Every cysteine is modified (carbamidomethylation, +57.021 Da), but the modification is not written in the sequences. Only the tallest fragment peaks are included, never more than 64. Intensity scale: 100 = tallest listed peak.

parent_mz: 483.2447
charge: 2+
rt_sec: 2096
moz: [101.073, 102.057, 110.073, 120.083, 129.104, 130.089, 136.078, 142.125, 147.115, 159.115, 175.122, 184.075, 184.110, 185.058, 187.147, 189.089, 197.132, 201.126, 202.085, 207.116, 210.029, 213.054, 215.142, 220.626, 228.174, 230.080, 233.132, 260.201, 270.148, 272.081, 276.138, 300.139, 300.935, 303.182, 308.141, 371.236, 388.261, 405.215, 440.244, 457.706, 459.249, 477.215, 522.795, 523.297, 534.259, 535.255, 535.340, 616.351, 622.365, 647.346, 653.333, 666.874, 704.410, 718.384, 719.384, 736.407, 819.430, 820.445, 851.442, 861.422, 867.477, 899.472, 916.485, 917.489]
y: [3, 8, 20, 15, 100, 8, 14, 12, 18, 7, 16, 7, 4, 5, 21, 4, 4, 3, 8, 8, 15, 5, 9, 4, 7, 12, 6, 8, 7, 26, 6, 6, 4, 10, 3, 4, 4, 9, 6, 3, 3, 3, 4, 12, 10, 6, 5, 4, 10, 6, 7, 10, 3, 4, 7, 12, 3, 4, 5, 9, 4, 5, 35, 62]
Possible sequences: {"NDNSFQIK": 0.99}
Mods: none
Theoretical neutral mass: 964.4614 Da
Mass error: +13.9 ppm
Bond coverage: 6 of 7
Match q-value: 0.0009
Observed mass: 964.475 Da
Peak identities:
y1: 147.115
y2: 260.201
y3: 388.261
y5: 622.365
y6: 736.407
y7: 851.442
b2: 230.080
y1-H2O: 129.104
y1-NH3: 130.089
y3-NH3: 371.236
y6-NH3: 719.384
b2-NH3: 213.054
a2: 202.085
Q immonium: 101.073
F immonium: 120.083
Apparently also in the isolation window: ITSVKPTALETER (3+), giving y1 175.122, b2 215.142, y3 405.215, y4 534.259, y5 647.346, y6 718.384, y7 819.430, y8 916.485

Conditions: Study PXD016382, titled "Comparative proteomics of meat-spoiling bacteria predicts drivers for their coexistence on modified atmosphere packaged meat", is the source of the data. The sample: material: bacterial cells; medium: meat simulation medium; time: exponential growth phase. Proteins were cut into peptides with trypsin. Mass spectrometer: Q Exactive HF-X. Fragmentation method: HCD.